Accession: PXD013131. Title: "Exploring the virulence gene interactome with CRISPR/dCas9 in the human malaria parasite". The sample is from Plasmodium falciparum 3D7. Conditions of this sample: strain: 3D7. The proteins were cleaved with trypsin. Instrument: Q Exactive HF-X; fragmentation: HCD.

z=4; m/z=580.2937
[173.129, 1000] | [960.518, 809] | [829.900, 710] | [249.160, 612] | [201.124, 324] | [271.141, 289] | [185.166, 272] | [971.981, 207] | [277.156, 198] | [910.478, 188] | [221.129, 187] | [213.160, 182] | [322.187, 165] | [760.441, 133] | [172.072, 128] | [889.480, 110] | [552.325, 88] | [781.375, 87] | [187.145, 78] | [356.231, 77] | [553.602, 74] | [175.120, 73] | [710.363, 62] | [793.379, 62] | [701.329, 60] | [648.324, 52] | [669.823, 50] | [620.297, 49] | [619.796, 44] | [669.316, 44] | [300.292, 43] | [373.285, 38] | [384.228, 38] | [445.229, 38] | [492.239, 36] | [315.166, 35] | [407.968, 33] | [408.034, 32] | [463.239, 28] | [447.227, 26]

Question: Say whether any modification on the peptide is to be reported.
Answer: The answer is no.

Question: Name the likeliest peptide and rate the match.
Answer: {"IYVGNLPSHVSSRDVENEFR": 0.99}

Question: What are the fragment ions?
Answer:
y1+ 175.120
a2+ 249.160
int(VGN) 271.141
b2+ 277.156
y2+ 322.187
int(VGNL) 384.228
y12+++ 492.239
y14+++ 553.602
y10++ 619.796
y10++ M+1 620.297
y17+++ 648.324
y11++ 669.316
y11++ M+1 669.823
y13++ 781.375
y6+ 793.379
y14++ 829.900
y17++ 971.981

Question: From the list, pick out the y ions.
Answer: y1, y2, y6, y10, y11, y12, y13, y14 and y17.